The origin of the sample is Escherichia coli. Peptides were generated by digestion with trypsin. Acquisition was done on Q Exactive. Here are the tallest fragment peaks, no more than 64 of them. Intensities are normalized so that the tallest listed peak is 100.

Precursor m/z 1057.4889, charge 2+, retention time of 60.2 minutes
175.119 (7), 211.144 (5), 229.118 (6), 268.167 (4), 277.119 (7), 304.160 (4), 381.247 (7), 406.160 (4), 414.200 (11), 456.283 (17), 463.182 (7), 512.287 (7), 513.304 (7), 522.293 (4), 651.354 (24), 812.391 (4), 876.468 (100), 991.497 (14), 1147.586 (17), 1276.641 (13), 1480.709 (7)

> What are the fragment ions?
- 175.119: y1 +R
- 304.160: y2 +E
- 651.354: y5 +PLH
- 876.468: y7 +PQ
- 991.497: y8 +D
- 1147.586: y10 +GV
- 1276.641: y11 +E
- 1480.709: y13 +GF
- 229.118: b2 +LD
- 211.144: internal PL
- 277.119: internal FE
- 406.160: internal FEE
- 463.182: internal FEEG

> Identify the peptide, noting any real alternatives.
{"LDFEEGFEGVDPQPLHER": "highly likely"}